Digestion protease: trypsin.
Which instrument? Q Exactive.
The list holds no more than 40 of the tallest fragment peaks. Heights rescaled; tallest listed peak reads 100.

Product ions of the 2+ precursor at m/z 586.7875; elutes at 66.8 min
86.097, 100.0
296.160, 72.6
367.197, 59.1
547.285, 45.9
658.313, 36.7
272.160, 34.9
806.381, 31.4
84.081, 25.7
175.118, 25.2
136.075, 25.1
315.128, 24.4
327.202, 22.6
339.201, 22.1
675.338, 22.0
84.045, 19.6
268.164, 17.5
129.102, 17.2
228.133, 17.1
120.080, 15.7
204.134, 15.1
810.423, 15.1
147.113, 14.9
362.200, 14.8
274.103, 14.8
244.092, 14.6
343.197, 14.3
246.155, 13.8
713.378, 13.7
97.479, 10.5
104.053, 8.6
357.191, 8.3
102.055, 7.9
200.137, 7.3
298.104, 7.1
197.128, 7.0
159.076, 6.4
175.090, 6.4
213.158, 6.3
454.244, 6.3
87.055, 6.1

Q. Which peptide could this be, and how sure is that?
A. [Gln->pyro-Glu]-QLAAMQGQGTGK, 99%

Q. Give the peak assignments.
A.
- a1, 84.045
- imm K-17, 84.081
- imm L/I, 86.097
- imm M, 104.053
- y1-18, 129.102
- y1, 147.113
- int. GT, 159.076
- a2, 197.128
- y2, 204.134
- a3, 268.164
- b3, 296.160
- a4, 339.201
- y4, 362.200
- b4, 367.197
- y6, 547.285
- y7-17, 658.313
- y7, 675.338
- y8, 806.381

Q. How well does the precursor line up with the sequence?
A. Expected m/z 586.7901; deviation -4.4 ppm.

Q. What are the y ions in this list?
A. y1, y2, y4, y6, y7 and y8.